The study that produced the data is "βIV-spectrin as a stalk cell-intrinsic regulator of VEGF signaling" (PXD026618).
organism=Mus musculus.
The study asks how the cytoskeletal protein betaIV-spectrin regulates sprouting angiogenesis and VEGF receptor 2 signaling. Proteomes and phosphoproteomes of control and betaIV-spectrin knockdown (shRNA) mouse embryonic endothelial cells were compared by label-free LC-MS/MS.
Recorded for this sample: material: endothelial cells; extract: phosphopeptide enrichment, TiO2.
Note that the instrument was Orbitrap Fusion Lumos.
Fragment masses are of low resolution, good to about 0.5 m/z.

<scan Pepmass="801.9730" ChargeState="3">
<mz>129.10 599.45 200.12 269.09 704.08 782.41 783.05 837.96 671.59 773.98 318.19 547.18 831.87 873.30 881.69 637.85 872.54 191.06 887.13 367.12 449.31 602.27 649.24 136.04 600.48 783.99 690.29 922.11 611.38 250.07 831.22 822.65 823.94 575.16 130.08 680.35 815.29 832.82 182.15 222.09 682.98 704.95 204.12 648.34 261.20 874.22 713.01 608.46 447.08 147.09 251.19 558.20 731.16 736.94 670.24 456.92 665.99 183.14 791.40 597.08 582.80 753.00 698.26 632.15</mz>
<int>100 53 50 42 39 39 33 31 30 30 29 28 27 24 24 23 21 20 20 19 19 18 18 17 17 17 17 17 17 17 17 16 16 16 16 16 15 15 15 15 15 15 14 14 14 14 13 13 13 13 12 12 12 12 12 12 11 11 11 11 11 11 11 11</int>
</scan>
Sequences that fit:
1) AKS[Phospho]PT[Phospho]PSLS[Phospho]PARNS[Phospho]DQEGGGK [80%]
2) AKS[Phospho]PT[Phospho]PS[Phospho]LS[Phospho]PARNSDQEGGGK [10%]
3) AKS[Phospho]PTPS[Phospho]LS[Phospho]PARNS[Phospho]DQEGGGK [5%]
Species: Mus musculus; Observed mass: 2402.897 Da
Peak labels for the leading candidate: 147.09 y1 | 204.12 y2 | 261.20 y3 | 318.19 y4 | 575.16 y6 | 690.29 y7 | 648.34 y12(2+) | 831.87 y15(2+) | 200.12 b2 | 367.12 b3 | 129.10 y1-H2O | 558.20 y6-NH3 | 873.30 y9-H3PO4 | 783.05 y15-H3PO4(2+) | 922.11 y17-H3PO4(2+) | 182.15 b2-H2O | 269.09 b3-H3PO4 | 547.18 b5-H3PO4 | 447.08 y5 or b4-NH3 | 599.45 y12-H3PO4(2+) or y11(2+) | 874.22 y9-H3PO4 13C